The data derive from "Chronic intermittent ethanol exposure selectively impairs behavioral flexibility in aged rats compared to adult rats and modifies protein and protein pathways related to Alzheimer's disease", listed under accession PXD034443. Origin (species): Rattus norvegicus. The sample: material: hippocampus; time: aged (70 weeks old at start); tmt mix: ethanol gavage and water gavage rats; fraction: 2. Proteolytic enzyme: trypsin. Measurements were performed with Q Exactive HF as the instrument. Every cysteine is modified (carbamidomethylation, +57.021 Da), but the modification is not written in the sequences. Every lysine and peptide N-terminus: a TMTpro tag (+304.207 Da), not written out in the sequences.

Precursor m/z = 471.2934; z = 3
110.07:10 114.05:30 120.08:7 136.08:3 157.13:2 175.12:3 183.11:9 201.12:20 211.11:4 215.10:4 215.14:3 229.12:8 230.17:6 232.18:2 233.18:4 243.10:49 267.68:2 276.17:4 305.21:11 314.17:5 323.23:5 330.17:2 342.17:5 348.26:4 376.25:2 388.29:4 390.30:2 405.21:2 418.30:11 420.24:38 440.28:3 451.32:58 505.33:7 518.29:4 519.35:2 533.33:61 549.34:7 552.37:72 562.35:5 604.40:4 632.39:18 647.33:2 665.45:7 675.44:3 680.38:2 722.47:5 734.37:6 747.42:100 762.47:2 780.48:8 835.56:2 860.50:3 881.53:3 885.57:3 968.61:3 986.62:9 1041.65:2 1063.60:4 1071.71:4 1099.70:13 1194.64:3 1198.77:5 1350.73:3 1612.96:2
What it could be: {"DLVDITK": "99%"}
Formula: C51[13C]14H112N10[15N]4O19 | Calculated monoisotopic mass: 1410.8579 Da | Mass error: +0.3 ppm | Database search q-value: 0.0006 | Protein match: General transcription factor IIF subunit 2 (Gtf2f2, Q01750) | Residues: 201-207 | Taxon: Rattus norvegicus
Annotated peaks: 747.42 (b4), 552.37 (y2), 533.33 (b2), 451.32 (y1), 420.24 (b1), 201.12 (internal DI-CO), 632.39 (b3), 305.21 (cleaved tag), 780.48 (y4), 229.12 (internal DI), 505.33 (a2), 665.45 (y3), 604.40 (a3), 215.10 (internal VD), 860.50 (b5), 215.14 (internal IT), 267.68 (y2-H2O 2+), 762.47 (y4-H2O), 330.17 (internal DIT)